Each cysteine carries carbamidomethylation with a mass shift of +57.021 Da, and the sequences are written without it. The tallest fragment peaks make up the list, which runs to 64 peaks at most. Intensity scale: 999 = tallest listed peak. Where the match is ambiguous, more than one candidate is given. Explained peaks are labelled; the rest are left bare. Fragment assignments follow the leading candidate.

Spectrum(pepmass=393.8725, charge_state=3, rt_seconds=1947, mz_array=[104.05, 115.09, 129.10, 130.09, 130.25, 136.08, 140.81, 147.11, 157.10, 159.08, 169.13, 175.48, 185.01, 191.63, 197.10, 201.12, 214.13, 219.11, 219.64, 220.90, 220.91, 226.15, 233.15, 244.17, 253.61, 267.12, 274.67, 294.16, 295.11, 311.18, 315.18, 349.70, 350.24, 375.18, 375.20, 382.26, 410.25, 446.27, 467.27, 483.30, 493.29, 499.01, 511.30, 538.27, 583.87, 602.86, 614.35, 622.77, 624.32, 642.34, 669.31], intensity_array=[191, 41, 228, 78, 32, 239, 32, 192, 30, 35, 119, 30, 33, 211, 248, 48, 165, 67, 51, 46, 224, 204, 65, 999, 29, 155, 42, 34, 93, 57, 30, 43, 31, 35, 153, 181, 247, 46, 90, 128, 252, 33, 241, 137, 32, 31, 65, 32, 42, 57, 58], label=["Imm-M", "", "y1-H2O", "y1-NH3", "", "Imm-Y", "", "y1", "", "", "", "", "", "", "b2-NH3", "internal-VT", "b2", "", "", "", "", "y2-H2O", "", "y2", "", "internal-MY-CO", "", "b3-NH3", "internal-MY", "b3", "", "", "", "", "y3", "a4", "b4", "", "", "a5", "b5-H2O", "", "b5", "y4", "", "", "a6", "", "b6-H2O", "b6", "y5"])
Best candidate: GRPVTMYMPK
How sure: very strong
Intensity explained: 75%
Cleavages seen: 8 of 9
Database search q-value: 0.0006
Source protein: Echinoderm microtubule-associated protein-like 1 (Eml1, Q05BC3)
Observed mass: 1178.596 Da
Order taken from the database: G1-R2

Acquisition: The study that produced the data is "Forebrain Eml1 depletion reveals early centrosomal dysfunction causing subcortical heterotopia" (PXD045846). This sample is of Mus musculus origin. Sample details: strain: Neuro2A; material: cells; genotype: BioID-EML1 wild type; treatment: biotin; dose: 0.05 mM; extract: streptavidin pull-down of biotinylated proteins. Digested with trypsin. Recorded with HCD fragmentation (instrument: Q Exactive).